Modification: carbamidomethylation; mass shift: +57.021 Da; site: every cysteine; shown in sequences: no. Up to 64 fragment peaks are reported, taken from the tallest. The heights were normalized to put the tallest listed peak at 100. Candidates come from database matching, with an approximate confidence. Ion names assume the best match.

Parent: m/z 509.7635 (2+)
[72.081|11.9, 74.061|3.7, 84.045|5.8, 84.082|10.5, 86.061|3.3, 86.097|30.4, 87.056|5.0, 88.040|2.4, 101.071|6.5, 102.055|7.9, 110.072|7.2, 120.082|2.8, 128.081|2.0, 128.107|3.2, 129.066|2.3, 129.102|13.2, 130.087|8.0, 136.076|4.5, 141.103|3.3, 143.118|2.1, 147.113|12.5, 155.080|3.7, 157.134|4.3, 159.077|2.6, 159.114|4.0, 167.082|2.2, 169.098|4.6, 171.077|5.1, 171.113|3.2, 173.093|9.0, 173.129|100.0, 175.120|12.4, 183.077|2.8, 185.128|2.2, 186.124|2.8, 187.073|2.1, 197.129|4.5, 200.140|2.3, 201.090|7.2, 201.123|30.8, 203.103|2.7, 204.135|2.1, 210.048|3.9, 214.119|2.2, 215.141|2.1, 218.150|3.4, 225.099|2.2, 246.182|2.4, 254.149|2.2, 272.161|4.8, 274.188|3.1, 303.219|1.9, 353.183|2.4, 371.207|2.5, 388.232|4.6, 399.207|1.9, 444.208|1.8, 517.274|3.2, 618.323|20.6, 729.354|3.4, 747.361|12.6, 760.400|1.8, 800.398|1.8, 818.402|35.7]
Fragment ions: 72.081 imm V, 74.061 imm T, 84.045 imm E-H2O, 86.097 imm L/I, 87.056 imm N, 102.055 imm E, 157.134 int LA-CO, 173.129 a2, 175.120 y1, 185.128 int LA, 186.124 int NV-CO, 201.123 b2, 214.119 int NV, 254.149 b3-H2O, 272.161 b3, 274.188 y2, 371.207 y3-NH3, 388.232 y3, 444.208 int TENV, 517.274 y4, 618.323 y5, 729.354 y6-H2O, 747.361 y6, 800.398 y7-H2O, 818.402 y7
ID: SLAETENVR
Certainty: very high
Modifications: none
Calculated monoisotopic mass: 1017.5091 Da
Matched intensity: 66%
Cleavages seen: 7 of 8
Taxon: Caenorhabditis elegans
Measured neutral mass: 1017.512 Da

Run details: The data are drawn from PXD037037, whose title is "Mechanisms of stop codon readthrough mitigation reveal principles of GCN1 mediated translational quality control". Species in the dataset: Caenorhabditis elegans and Homo sapiens. Protein cleavage by trypsin. How were the spectra acquired? On Q Exactive HF, using HCD.